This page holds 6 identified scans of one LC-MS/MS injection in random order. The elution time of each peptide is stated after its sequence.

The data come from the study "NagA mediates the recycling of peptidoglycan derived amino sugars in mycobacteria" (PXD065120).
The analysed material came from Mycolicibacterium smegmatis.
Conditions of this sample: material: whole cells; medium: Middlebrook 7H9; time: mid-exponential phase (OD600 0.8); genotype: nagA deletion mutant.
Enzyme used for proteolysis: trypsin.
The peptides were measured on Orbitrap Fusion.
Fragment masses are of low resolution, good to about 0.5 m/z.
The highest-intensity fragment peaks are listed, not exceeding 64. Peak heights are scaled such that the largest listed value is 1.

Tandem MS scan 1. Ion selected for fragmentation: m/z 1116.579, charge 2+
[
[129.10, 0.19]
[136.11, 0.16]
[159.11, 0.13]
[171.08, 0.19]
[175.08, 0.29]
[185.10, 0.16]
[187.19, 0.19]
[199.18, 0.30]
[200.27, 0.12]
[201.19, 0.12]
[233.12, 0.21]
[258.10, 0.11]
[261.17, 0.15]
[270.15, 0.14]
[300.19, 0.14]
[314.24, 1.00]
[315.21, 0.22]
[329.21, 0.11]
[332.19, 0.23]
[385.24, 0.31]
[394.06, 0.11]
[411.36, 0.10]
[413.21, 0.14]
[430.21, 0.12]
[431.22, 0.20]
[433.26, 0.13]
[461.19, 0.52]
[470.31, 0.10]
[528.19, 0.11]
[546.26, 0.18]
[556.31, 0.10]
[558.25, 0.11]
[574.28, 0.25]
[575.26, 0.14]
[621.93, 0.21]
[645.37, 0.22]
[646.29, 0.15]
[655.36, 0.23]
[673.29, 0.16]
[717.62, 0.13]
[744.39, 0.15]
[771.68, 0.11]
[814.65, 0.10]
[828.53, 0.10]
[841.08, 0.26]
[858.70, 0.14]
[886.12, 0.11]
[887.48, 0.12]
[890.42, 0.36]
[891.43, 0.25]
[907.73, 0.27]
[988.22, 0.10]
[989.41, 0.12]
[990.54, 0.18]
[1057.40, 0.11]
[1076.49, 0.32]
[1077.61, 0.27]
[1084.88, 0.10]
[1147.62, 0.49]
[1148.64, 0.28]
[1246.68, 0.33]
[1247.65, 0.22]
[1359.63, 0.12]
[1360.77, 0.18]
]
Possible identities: {"VVDVPYAEIVASVSSASAGPGTR": "very high, 99%"}
What each peak is: b3 (314.24), y13 (1147.62), y10 (890.42), y14 (1246.68), y12 (1076.49), a4 (385.24), b2 (199.18), y1 (175.08), y13 isotope (1148.64), y12 isotope (1077.61), y10 isotope (891.43), y13 2+ (574.28), b6-H2O (655.36), y7 (645.37), y14 isotope (1247.65), imm Y (136.11), b6 (673.29), b7 (744.39), b4 or y4-NH3 (413.21), y4 (430.21), y15 (1359.63), y11 (989.41), y6 (558.25), y5-NH3 (470.31)
RT (min): 101.3

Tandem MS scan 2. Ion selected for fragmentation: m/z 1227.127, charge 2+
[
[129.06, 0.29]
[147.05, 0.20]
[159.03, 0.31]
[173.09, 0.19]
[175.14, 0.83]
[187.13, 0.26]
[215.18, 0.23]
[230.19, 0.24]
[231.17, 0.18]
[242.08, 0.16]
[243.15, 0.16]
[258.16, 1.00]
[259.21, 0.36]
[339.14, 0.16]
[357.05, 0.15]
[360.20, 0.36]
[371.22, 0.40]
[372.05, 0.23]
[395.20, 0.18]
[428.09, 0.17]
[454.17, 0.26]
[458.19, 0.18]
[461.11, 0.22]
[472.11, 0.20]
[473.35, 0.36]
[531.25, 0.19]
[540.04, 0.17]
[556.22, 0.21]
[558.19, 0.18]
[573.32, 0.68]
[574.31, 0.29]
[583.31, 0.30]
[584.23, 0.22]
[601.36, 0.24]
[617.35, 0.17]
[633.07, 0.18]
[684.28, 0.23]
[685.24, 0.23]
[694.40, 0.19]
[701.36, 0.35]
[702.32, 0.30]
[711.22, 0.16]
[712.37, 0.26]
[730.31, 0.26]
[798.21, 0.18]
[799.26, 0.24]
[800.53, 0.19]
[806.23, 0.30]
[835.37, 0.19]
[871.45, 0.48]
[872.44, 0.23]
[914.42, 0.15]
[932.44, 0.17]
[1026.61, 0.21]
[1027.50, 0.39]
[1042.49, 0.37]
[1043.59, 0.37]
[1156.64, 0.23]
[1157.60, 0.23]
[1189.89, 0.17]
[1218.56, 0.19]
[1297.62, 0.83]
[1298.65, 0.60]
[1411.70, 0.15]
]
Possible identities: {"AWITEELKANPETVAVQPWDR": "very high, 99%"}
What each peak is: b2 (258.16), y11 (1297.62), y1 (175.14), y4 (573.32), y11 isotope (1298.65), y7 (871.45), b3 (371.22), b9 (1042.49), y5 (701.36), imm W (159.03), b5-H2O (583.31), y14 2+ (806.23), y4 isotope (574.31), b4-H2O (454.17), b6 (730.31), b6-H2O (712.37), a2 (230.19), b5 (601.36), y5-NH3 (684.28), b10 (1156.64), y7 isotope (872.44), y4-NH3 (556.22), y6 (800.53), y3-H2O (458.19), y12 (1411.70)
RT (min): 85.8

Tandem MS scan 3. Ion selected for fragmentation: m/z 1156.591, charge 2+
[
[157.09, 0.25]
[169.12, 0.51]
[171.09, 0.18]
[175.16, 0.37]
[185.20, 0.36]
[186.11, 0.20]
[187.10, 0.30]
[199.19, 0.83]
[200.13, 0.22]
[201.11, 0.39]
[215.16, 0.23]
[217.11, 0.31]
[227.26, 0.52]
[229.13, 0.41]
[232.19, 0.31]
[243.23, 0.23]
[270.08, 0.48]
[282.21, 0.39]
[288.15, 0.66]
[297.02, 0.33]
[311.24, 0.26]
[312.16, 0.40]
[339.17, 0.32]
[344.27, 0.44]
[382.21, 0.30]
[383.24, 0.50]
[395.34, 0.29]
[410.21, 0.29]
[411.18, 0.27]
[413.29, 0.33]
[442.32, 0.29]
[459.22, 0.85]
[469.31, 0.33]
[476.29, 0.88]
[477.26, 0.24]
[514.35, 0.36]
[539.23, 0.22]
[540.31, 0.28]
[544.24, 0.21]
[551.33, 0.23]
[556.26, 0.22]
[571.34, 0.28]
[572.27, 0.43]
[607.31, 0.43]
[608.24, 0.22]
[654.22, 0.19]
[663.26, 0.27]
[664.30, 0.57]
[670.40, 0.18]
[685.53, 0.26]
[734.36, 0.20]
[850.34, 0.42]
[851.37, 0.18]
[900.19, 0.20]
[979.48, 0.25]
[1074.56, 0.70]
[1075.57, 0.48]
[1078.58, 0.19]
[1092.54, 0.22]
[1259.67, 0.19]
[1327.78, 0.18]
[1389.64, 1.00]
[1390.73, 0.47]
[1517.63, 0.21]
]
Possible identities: {"LIADTPAIGAPAEIEGWMPFGR": "very high, 99%"}
What each peak is: y12 (1389.64), y4 (476.29), a2 (199.19), b7-H2O (664.30), b2 (227.26), y12 isotope (1390.73), y5 (607.31), y7 (850.34), y1 (175.16), b5 (514.35), b4 (413.29), y2 (232.19), b4-H2O (395.34), y8 (979.48), y1-H2O (157.09), y4 isotope (477.26), y2-NH3 (215.16), y5 isotope (608.24), y9 (1092.54), y14 (1517.63), y17 2+ (900.19), y7 isotope (851.37)
RT (min): 106.2

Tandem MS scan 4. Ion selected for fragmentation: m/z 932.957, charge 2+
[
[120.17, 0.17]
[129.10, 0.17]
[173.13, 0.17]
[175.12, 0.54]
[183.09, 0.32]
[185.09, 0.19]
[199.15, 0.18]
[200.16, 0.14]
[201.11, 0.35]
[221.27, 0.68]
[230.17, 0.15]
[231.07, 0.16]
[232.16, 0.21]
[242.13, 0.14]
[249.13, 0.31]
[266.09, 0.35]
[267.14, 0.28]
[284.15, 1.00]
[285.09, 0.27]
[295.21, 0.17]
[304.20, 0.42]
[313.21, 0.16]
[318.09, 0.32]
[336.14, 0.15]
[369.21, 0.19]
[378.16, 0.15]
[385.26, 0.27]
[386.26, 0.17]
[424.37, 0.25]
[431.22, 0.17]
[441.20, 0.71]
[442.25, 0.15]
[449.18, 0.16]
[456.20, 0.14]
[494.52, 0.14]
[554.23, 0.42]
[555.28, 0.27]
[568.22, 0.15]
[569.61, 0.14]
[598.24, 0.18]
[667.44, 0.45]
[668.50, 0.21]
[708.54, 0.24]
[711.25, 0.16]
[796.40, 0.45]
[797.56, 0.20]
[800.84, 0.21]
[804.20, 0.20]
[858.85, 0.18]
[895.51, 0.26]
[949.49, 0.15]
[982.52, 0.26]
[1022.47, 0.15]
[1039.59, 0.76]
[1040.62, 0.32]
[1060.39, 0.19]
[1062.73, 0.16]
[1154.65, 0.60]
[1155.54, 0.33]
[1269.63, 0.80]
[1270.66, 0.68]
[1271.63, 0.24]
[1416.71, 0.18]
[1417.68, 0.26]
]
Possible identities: {"LSTFFDDGSVELLHER": "very high, 99%"}
What each peak is: b3-H2O (284.15), y11 (1269.63), y9 (1039.59), y3 (441.20), y11 isotope (1270.66), y10 (1154.65), y1 (175.12), y5 (667.44), y6 (796.40), y4 (554.23), y2 (304.20), b2 (201.11), y10 isotope (1155.54), y9 isotope (1040.62), b2-H2O (183.09), y8 (982.52), y7 (895.51), y5 isotope (668.50), y6 isotope (797.56), y12 (1416.71), a2 (173.13), b4-H2O (431.22), imm F (120.17), b4 (449.18), b6 (711.25), y3 isotope (442.25), a5 (568.22)
RT (min): 81.0

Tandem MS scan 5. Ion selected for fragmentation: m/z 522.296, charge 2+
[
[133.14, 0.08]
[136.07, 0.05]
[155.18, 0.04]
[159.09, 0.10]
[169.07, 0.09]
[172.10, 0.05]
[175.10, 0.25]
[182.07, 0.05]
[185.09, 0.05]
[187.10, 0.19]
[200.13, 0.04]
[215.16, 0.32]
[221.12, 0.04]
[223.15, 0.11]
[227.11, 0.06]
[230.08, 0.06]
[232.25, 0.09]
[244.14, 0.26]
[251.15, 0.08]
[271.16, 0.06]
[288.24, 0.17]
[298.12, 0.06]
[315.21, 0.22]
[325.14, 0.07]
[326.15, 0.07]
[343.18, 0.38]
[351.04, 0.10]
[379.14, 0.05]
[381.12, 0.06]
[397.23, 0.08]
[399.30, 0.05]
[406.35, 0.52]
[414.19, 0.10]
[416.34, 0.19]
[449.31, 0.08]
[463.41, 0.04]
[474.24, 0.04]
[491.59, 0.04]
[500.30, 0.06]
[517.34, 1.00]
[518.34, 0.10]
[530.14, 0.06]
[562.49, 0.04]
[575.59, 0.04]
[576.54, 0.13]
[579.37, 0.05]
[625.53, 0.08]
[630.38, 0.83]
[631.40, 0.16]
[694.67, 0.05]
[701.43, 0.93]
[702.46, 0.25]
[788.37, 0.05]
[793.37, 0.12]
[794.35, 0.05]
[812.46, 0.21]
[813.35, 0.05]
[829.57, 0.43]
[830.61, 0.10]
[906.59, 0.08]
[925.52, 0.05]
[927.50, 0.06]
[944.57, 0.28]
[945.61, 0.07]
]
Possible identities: {"VDQAITQLR": "very high, 99%"}
What each peak is: y4 (517.34), y6 (701.43), y5 (630.38), y7-H2O 2+ (406.35), y7 (829.57), b3 (343.18), b2 (215.16), y8 (944.57), y1 (175.10), y6 isotope (702.46), a3 (315.21), y7-NH3 (812.46), a2 (187.10), y3 (416.34), y2 (288.24), y5 isotope (631.40), b4 (414.19), y4 isotope (518.34), y7 isotope (830.61), b4-NH3 (397.23), b3-H2O (325.14), y8 isotope (945.61), y4-NH3 (500.30), y2-NH3 (271.16), y8-NH3 (927.50), y7-NH3 isotope (813.35), y3-NH3 (399.30)
RT (min): 34.5

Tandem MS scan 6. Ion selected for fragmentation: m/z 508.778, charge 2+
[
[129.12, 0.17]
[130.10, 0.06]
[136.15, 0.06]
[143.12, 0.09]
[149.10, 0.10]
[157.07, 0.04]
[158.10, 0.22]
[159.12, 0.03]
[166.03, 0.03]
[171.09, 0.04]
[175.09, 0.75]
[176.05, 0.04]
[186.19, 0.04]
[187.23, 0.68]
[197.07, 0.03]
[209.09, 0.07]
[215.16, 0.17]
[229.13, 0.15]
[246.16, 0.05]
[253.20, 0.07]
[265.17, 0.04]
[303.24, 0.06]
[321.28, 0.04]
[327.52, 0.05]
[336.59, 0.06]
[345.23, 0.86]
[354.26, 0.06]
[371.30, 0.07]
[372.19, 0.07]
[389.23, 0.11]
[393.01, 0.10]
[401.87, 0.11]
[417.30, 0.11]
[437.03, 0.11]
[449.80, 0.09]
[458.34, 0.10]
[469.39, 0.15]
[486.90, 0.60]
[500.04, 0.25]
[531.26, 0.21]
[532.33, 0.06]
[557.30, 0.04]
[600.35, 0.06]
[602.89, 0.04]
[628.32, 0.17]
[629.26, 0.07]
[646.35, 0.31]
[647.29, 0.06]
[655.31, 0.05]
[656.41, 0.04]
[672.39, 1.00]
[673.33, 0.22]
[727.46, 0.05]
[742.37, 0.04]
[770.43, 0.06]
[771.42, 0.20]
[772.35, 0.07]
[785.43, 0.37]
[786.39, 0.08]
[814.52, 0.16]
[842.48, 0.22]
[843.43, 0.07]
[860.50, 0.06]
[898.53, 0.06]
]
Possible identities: {"TLRDADVAR": "very high, 99%"}
What each peak is: b6 (672.39), y3 (345.23), y1 (175.09), a2 (187.23), y7-NH3 (785.43), y6 (646.35), precursor-H2O 2+ (500.04), y1-NH3 (158.10), b8 (842.48), b6 isotope (673.33), y5 (531.26), b7 (771.42), b2 (215.16), y6-H2O (628.32), y2-NH3 (229.13), y7 2+ (401.87), y8 2+ or a4 (458.34), y7-NH3 isotope (786.39), b3 (371.30), b8 isotope (843.43), b7 isotope (772.35), y6 isotope (647.29), y5 isotope (532.33), y8-NH3 (898.53), b3-NH3 (354.26), b6-NH3 (655.31), y2 (246.16), b5 (557.30), y1-H2O (157.07), b2-H2O (197.07)
RT (min): 21.1